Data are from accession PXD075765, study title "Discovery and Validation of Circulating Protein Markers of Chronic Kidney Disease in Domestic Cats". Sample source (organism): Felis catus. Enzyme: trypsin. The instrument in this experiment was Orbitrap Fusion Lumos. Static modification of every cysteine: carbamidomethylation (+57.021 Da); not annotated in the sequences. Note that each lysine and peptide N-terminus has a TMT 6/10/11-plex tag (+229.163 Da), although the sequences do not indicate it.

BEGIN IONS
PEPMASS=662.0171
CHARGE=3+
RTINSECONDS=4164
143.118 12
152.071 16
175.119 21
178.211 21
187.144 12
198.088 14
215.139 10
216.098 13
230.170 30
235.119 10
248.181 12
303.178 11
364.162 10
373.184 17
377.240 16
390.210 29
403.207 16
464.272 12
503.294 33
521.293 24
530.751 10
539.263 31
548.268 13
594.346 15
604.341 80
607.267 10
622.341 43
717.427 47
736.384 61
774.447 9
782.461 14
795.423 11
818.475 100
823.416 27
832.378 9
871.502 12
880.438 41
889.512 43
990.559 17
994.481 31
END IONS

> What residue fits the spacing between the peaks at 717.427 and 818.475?
The spacing of 101.048 matches threonine (T), whose residue mass is 101.048.

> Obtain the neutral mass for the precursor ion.
1983.029 Da = 3 × (m/z − 1.00728).

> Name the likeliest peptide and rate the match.
FSGTNSGNTATLTISGAR (confidence 0.99)

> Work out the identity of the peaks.
y1 at 175.119 | y3 at 303.178 | y4 at 390.210 | y5 at 503.294 | y6 at 604.341 | y7 at 717.427 | y8 at 818.475 | y9 at 889.512 | y10 at 990.559 | b1 at 377.240 | b2 at 464.272 | b3 at 521.293 | b4 at 622.341 | b5 at 736.384 | b6 at 823.416 | b7 at 880.438 | b8 at 994.481 | y4-NH3 at 373.184 | y9-H2O at 871.502 | a4 at 594.346 | a6 at 795.423 | internal TL-CO at 187.144 | internal TN-H2O at 198.088 | internal TL at 215.139 | internal TN at 216.098 | tag ion at 230.170

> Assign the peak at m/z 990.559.
The annotation at m/z 990.559 is y10, which stands for the last 10 residues (TATLTISGAR), charge 1+.

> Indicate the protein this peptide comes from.
Ig-like domain-containing protein (A0ABI7YV44), residues 80 to 97 (other genes whose proteins hold it: 6).